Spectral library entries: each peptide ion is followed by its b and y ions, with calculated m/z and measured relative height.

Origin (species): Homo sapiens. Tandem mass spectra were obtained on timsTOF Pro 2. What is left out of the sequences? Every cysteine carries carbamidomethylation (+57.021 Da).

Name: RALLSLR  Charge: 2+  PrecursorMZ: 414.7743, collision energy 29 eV
mz:341.230 ab:0.985 (b3)
mz:375.235 ab:0.580 (y3)
mz:454.314 ab:0.783 (b4)
mz:541.346 ab:1.000 (b5)
mz:601.403 ab:0.753 (y5)
mz:654.430 ab:0.753 (b6)
mz:672.440 ab:0.478 (y6)

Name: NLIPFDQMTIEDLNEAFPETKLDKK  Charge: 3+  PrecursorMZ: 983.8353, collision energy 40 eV
mz:228.134 ab:0.777 (b2)
mz:341.218 ab:1.000 (b3)
mz:503.319 ab:0.570 (y4)
mz:631.414 ab:0.331 (y5)
mz:958.557 ab:0.198 (y8)
mz:996.020 ab:0.215 (y17²⁺)
mz:1061.540 ab:0.711 (y18²⁺)
mz:1105.625 ab:0.331 (y9)
mz:1305.144 ab:0.992 (y22²⁺)
mz:1361.686 ab:0.471 (y23²⁺)

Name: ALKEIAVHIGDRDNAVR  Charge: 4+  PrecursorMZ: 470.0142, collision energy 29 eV
mz:442.266 ab:0.305 (b4)
mz:451.726 ab:0.354 (y8²⁺)
mz:459.267 ab:0.288 (y4)
mz:508.268 ab:0.726 (y9²⁺)
mz:555.350 ab:0.116 (b5)
mz:574.294 ab:0.239 (y5)
mz:576.797 ab:0.404 (y10²⁺)
mz:626.331 ab:0.281 (y11²⁺)
mz:626.387 ab:0.270 (b6)
mz:661.850 ab:1.000 (y12²⁺)
mz:718.392 ab:0.386 (y13²⁺)
mz:725.456 ab:0.337 (b7)
mz:730.395 ab:0.175 (y6)
mz:782.913 ab:0.407 (y14²⁺)
mz:902.444 ab:0.151 (y8)
mz:1152.587 ab:0.197 (y10)

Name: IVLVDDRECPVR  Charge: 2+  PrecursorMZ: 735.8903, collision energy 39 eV
mz:531.271 ab:1.000 (y4)
mz:811.467 ab:0.447 (b7)
mz:940.510 ab:0.936 (b8)
mz:1100.541 ab:0.713 (b9)
mz:1145.537 ab:0.340 (y9)
mz:1296.662 ab:0.691 (b11)

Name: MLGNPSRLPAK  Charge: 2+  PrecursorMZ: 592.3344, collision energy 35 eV
mz:302.153 ab:0.626 (b3)
mz:315.203 ab:0.720 (y3)
mz:416.196 ab:0.636 (b4)
mz:428.287 ab:0.907 (y4)
mz:584.388 ab:0.935 (y5)
mz:671.420 ab:0.869 (y6)
mz:756.382 ab:0.402 (b7)
mz:768.473 ab:1.000 (y7)
mz:869.466 ab:0.991 (b8)
mz:882.516 ab:0.187 (y8)
mz:939.537 ab:0.878 (y9)
mz:1037.556 ab:0.448 (b10)
mz:1052.621 ab:0.570 (y10)

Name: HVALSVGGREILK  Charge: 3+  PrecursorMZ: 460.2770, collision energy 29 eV
mz:237.135 ab:0.685 (b2)
mz:260.197 ab:0.815 (y2)
mz:308.172 ab:0.954 (b3)
mz:373.281 ab:0.389 (y3)
mz:436.272 ab:1.000 (y8²⁺)
mz:479.788 ab:0.824 (y9²⁺)
mz:503.775 ab:0.574 (b10²⁺)
mz:508.288 ab:0.537 (b5)
mz:536.330 ab:0.843 (y10²⁺)
mz:560.317 ab:0.769 (b11²⁺)
mz:571.848 ab:0.852 (y11²⁺)
mz:616.859 ab:0.843 (b12²⁺)
mz:621.382 ab:0.704 (y12²⁺)
mz:658.425 ab:0.648 (y5)
mz:715.446 ab:0.407 (y6)
mz:772.468 ab:1.000 (y7)
mz:871.536 ab:0.204 (y8)
mz:877.500 ab:0.528 (b9)
mz:958.568 ab:0.519 (y9)
mz:1071.652 ab:0.306 (y10)
mz:1119.627 ab:0.130 (b11)
mz:1142.689 ab:0.472 (y11)

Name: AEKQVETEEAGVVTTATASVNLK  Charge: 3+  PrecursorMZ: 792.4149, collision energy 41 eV
mz:374.240 ab:0.561 (y3)
mz:457.241 ab:0.504 (b4)
mz:522.746 ab:0.813 (b9²⁺)
mz:560.340 ab:0.496 (y5)
mz:586.775 ab:1.000 (b11²⁺)
mz:631.377 ab:0.691 (y6)
mz:685.352 ab:0.504 (b6)
mz:732.425 ab:0.528 (y7)
mz:803.462 ab:0.480 (y8)
mz:904.510 ab:0.911 (y9)
mz:915.442 ab:0.943 (b8)
mz:1005.557 ab:0.358 (y10)
mz:1104.626 ab:0.285 (y11)
mz:1115.521 ab:0.406 (b10)
mz:1172.543 ab:0.577 (b11)
mz:1260.716 ab:0.317 (y13)
mz:1271.611 ab:0.228 (b12)

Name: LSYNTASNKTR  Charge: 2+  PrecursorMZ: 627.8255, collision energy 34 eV
mz:478.230 ab:0.470 (b4)
mz:518.305 ab:0.470 (y4)
mz:579.277 ab:0.620 (b5)
mz:605.337 ab:0.955 (y5)
mz:676.374 ab:1.000 (y6)
mz:777.421 ab:0.634 (y7)
mz:891.464 ab:0.620 (y8)
mz:1054.528 ab:0.873 (y9)
mz:1141.560 ab:0.500 (y10)